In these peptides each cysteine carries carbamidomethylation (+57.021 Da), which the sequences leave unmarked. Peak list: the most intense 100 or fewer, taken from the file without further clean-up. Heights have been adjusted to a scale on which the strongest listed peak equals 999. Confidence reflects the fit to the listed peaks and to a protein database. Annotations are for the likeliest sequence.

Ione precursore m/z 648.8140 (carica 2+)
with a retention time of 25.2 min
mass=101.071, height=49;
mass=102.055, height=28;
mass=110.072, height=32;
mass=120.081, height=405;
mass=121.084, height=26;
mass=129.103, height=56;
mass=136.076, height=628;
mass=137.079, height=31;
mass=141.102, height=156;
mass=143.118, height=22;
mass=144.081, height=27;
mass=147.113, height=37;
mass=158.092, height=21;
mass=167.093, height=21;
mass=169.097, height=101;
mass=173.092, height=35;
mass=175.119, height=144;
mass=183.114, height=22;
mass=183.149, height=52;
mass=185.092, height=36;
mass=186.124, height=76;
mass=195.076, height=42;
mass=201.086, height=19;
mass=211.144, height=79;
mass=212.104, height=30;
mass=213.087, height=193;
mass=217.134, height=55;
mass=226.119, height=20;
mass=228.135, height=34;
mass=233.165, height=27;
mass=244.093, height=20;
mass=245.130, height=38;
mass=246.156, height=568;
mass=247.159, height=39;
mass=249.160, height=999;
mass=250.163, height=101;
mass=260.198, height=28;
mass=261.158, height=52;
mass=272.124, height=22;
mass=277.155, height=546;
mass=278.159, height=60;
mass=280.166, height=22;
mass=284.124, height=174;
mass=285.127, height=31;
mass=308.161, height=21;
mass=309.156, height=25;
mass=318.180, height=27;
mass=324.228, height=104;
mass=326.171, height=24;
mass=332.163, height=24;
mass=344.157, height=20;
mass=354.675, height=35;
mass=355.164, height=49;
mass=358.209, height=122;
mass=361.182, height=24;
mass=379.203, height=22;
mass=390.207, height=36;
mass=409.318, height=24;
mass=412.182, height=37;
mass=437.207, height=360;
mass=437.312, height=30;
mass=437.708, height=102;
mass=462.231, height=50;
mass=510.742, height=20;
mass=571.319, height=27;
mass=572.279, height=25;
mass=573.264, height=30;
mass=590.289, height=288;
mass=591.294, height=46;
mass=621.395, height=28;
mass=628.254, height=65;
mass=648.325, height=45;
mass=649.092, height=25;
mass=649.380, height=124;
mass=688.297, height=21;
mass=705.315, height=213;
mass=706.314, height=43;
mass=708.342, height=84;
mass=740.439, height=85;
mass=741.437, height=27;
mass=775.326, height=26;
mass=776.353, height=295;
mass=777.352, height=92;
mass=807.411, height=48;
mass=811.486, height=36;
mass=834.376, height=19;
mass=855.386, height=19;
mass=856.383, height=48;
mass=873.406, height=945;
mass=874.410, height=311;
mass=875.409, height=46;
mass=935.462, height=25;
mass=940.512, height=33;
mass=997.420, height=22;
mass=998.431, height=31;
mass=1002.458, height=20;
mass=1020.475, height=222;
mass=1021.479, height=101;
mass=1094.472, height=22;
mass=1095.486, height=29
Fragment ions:
* 175.12 = y1 +R
* 246.16 = y2 +A
* 361.18 = y3 +D
* 462.23 = y4 +T
* 590.29 = y5 +Q
* 705.32 = y6 +D
* 776.35 = y7 +A
* 873.41 = y8 +P
* 437.21 = y8++
* 1020.48 = y9 +F
* 510.74 = y9++
* 277.16 = b2 +YL
* 158.09 = y1-NH3
* 344.16 = y3-NH3
* 572.28 = y5-H2O
* 573.26 = y5-NH3
* 688.30 = y6-NH3
* 856.38 = y8-NH3
* 1002.46 = y9-H2O
* 249.16 = a2
* 141.10 = internal PA-CO
* 169.10 = internal PA
* 217.13 = internal FP-CO
* 233.17 = internal LF-CO
* 244.09 = internal DQ
* 245.13 = internal FP
* 261.16 = internal LF
* 284.12 = internal PAD
* 412.18 = internal PADQ
* 628.25 = internal PADQTD
* 101.07 = imm Q
* 120.08 = imm F
* 136.08 = imm Y
* 121.08 = imm F isotope
* 137.08 = imm Y isotope
* 247.16 = y2 isotope
* 250.16 = a2 isotope
* 278.16 = b2 isotope
* 285.13 = internal PAD isotope
* 437.71 = y8++ isotope
* 591.29 = y5 isotope
* 706.31 = y6 isotope
* 777.35 = y7 isotope
* 874.41 = y8 isotope
* 875.41 = y8 2nd isotope
* 1021.48 = y9 isotope
Top hit: YLFPADQTDAR [confident, 99%]
Modified residues: none; Calculated monoisotopic mass: 1295.6146 Da; Matched intensity: 78%; Cleavages seen: 9 of 10; Residues the ladder does not order: Y1-L2

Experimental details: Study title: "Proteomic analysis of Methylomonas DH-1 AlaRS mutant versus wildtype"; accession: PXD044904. The analysed material came from Methylomonas sp. The sample: strain: DH-1; material: cells; medium: nitrate mineral salts medium with 20% methane. The digest was prepared with trypsin. The mass spectrometer used was Q Exactive Plus, with HCD as the fragmentation method.